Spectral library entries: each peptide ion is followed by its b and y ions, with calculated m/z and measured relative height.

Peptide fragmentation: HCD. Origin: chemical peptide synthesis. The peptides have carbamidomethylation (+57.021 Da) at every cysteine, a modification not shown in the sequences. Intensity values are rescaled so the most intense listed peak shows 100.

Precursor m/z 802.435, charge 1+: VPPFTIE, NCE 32
(197.13 21) (b2);
(294.18 5) (b3);
(441.25 12) (b4);
(542.30 6) (b5);
(606.31 12) (y5);
(655.38 13) (b6);
(703.37 100) (y6)

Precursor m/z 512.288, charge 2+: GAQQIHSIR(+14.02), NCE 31
(129.07 17) (b2);
(189.13 18) (y1);
(257.12 37) (b3);
(263.66 8) (y4^2);
(302.22 5) (y2);
(320.20 2) (y5^2);
(384.23 3) (y6^2);
(385.18 19) (b4);
(389.25 35) (y3);
(448.26 10) (y7^2);
(483.78 13) (y8^2);
(498.27 6) (b5);
(526.31 100) (y4);
(635.33 6) (b6);
(639.39 56) (y5);
(767.45 42) (y6);
(835.44 1) (b8);
(895.51 7) (y7)

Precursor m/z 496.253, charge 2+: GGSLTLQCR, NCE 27
(115.05 1) (b2);
(175.12 12) (y1);
(202.08 13) (b3);
(315.17 4) (b4);
(335.15 13) (y2);
(339.17 2) (y5^2);
(395.72 5) (y6^2);
(416.21 6) (b5);
(439.23 2) (y7^2);
(463.21 38) (y3);
(529.30 1) (b6);
(576.29 51) (y4);
(677.34 100) (y5);
(790.42 9) (y6);
(877.46 2) (y7)

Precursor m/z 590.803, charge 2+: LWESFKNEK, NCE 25
(147.11 7) (y1);
(276.16 2) (y2);
(300.17 58) (b2);
(390.20 8) (y3);
(429.21 9) (b3);
(441.22 7) (y7^2);
(516.25 3) (b4);
(518.29 6) (y4);
(534.26 57) (y8^2);
(663.31 1) (b5);
(665.36 9) (y5);
(752.39 39) (y6);
(791.41 1) (b6);
(881.44 100) (y7);
(905.45 2) (b7);
(1034.49 5) (b8);
(1067.52 9) (y8)

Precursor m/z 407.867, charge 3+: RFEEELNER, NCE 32
(175.12 54) (y1);
(209.61 1) (y3^2);
(266.15 3) (y4^2);
(304.18 39) (b2);
(418.20 100) (y3);
(433.22 49) (b3);
(531.29 51) (y4);
(562.26 63) (b4);
(660.33 12) (y5);
(691.30 58) (b5);
(789.37 2) (y6);
(804.39 2) (b6)

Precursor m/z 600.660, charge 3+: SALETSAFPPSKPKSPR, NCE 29
(159.08 17) (b2);
(272.16 17) (b3);
(401.20 9) (b4);
(448.77 6) (y8^2);
(497.30 85) (y9^2);
(502.25 4) (b5);
(570.83 28) (y10^2);
(584.35 9) (y5);
(606.35 21) (y11^2);
(649.86 50) (y12^2);
(700.39 100) (y13^2);
(764.90 65) (b15^2);
(799.48 2) (y7);
(807.39 2) (b8);
(821.45 28) (y15^2);
(896.53 10) (y8);
(993.58 24) (y9);
(1140.65 1) (y10)

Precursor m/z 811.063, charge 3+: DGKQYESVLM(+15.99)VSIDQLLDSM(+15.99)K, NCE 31
(147.11 21) (y1);
(294.15 21) (y2);
(301.15 6) (b3);
(381.18 63) (y3);
(404.68 7) (b7^2);
(429.21 46) (b4);
(454.21 22) (b8^2);
(496.21 91) (y4);
(510.75 29) (b9^2);
(584.27 45) (b10^2);
(592.27 24) (b5);
(609.29 68) (y5);
(633.81 7) (b11^2);
(677.32 13) (b12^2);
(706.34 4) (y12^2);
(721.32 38) (b6);
(722.38 41) (y6);
(808.35 27) (b7);
(850.43 25) (y7);
(907.42 90) (b8);
(911.95 5) (b16^2);
(965.46 100) (y8);
(1001.99 10) (y17^2);
(1020.50 51) (b9);
(1078.54 44) (y9);
(1165.58 72) (y10);
(1264.65 36) (y11);
(1353.64 11) (b12);
(1411.68 10) (y12)

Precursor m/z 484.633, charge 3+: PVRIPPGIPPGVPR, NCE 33
(175.12 5) (y1);
(263.16 41) (y5^2);
(272.17 5) (y2);
(282.19 5) (b5^2);
(311.69 100) (y6^2);
(353.23 5) (b3);
(359.22 11) (b7^2);
(371.24 3) (y3);
(415.77 3) (b8^2);
(428.26 16) (y4);
(466.31 6) (b4);
(525.31 88) (y5);
(622.37 60) (y6);
(717.44 69) (b7);
(830.52 46) (b8)

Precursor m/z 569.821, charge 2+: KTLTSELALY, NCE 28
(182.08 76) (y1);
(295.17 35) (y2);
(343.23 2) (b3);
(366.20 2) (y3);
(387.22 6) (b7^2);
(422.74 15) (b8^2);
(444.28 3) (b4);
(479.29 4) (y4);
(660.36 8) (b6);
(773.44 21) (b7);
(844.48 100) (b8);
(957.56 60) (b9)

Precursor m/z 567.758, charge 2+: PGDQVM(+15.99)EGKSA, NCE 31
(155.08 40) (b2);
(177.09 59) (y2);
(270.11 96) (b3);
(305.18 33) (y3);
(362.20 33) (y4);
(398.17 85) (b4);
(491.25 61) (y5);
(497.24 83) (b5);
(523.23 100) (b10^2);
(638.28 57) (y6);
(644.27 40) (b6);
(737.35 23) (y7);
(773.31 45) (b7);
(830.33 56) (b8);
(865.41 24) (y8);
(958.43 53) (b9);
(980.44 28) (y9);
(1037.46 96) (y10)

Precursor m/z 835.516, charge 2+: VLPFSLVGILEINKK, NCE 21
(147.11 2) (y1);
(213.16 2) (b2);
(502.33 1) (y4);
(544.31 2) (b5);
(631.38 3) (y5);
(657.40 2) (b6);
(729.44 100) (y13^2);
(744.46 2) (y6);
(756.47 4) (b7);
(785.98 2) (y14^2);
(813.49 2) (b8);
(857.55 2) (y7);
(914.57 13) (y8);
(926.57 2) (b9);
(1013.64 8) (y9);
(1039.66 7) (b10);
(1126.72 4) (y10);
(1457.87 4) (y13)